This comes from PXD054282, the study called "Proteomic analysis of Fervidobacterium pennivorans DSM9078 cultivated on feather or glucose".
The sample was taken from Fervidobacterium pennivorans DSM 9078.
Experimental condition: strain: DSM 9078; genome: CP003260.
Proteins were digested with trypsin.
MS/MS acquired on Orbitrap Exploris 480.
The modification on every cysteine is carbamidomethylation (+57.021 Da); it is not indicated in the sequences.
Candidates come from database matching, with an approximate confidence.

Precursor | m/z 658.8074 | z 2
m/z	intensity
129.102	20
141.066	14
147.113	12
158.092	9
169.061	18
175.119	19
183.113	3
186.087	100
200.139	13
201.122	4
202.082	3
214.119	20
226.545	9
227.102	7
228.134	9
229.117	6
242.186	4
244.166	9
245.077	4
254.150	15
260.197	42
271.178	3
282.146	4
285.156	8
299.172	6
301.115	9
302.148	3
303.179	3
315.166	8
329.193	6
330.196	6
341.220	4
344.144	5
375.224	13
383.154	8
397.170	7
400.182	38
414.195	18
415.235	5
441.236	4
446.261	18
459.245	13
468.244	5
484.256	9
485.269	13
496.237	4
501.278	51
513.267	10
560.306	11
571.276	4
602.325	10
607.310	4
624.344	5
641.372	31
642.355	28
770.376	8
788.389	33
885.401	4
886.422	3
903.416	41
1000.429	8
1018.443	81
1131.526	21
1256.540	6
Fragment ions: 158.09 is a2, 169.06 is b2-NH3, 175.12 is y1, 186.09 is b2, 200.14 is internal NI-CO, 201.12 is internal ID-CO, 228.13 is internal NI, 229.12 is internal ID, 245.08 is internal DE, 271.18 is a3, 282.15 is b3-NH3, 299.17 is b3, 303.18 is y2, 344.14 is internal IDD, 397.17 is b4-NH3, 414.20 is b4, 484.26 is y4-NH3, 501.28 is y4, 602.33 is y5, 770.38 is y7-H2O, 788.39 is y7, 885.40 is y8-H2O, 903.42 is y8, 1000.43 is y9-H2O, 1018.44 is y9, 1131.53 is y10
Best match: ANIDDEGTPTQR [0.99]
Chemical formula: C52H85N17O23; Theoretical neutral mass: 1315.6004 Da; Mass error: -0.1 ppm; Intensity explained: 54%; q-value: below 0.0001; Source protein: Zn-dependent protease-like protein (Ferpe_1909, H9UEL5); Protein's organism: Fervidobacterium pennivorans; Measured neutral mass: 1315.600 Da; Termini: one end was not made by the enzyme; Stretches of unproven order: A1-N2, E6-G7, P9-T10